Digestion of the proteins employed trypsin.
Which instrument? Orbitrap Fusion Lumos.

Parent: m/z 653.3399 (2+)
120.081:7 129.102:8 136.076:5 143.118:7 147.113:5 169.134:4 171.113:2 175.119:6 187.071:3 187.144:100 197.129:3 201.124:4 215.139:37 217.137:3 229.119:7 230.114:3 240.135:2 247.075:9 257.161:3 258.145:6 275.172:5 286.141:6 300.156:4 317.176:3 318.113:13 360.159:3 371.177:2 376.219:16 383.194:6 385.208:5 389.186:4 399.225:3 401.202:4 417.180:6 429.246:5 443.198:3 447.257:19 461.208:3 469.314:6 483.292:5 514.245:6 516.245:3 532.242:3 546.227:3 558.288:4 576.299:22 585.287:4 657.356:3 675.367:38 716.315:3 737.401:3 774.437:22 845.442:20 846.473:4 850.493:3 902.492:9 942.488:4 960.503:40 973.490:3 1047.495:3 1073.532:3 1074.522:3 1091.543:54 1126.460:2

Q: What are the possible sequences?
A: TLMDAVVEATQK (confidence 0.99)

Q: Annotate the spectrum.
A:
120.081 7 ?
129.102 8 y1-H2O
136.076 5 ?
143.118 7 int AV-CO
147.113 5 y1
169.134 4 ?
171.113 2 int AV
175.119 6 ?
187.071 3 int DA
187.144 100 a2
197.129 3 b2-H2O
201.124 4 int VE-CO
215.139 37 b2
217.137 3 ?
229.119 7 int VE
230.114 3 int TQ
240.135 2 ?
247.075 9 int MD
257.161 3 y2-H2O
258.145 6 y2-NH3
275.172 5 y2
286.141 6 int DAV
300.156 4 int VEA
317.176 3 ?
318.113 13 int MDA
360.159 3 int LMD
371.177 2 ?
376.219 16 y3
383.194 6 ?
385.208 5 int DAVV
389.186 4 ?
399.225 3 int AVVE
401.202 4 int VEAT
417.180 6 int MDAV
429.246 5 y4-H2O
443.198 3 b4-H2O
447.257 19 y4
461.208 3 b4
469.314 6 ?
483.292 5 ?
514.245 6 ?
516.245 3 ?
532.242 3 b5
546.227 3 ?
558.288 4 y5-H2O
576.299 22 y5
585.287 4 ?
657.356 3 y6-H2O
675.367 38 y6
716.315 3 ?
737.401 3 ?
774.437 22 y7
845.442 20 ?
846.473 4 ?
850.493 3 ?
902.492 9 ?
942.488 4 y9-H2O
960.503 40 y9
973.490 3 ?
1047.495 3 ?
1073.532 3 y10-H2O
1074.522 3 y10-NH3
1091.543 54 y10
1126.460 2 ?

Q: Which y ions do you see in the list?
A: y1, y2, y3, y4, y5, y6, y7, y9 and y10.

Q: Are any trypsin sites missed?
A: No, none.

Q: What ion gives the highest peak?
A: The peak at m/z 187.144 comes from a2, that is, the first 2 residues (TL), charge 1+, minus CO.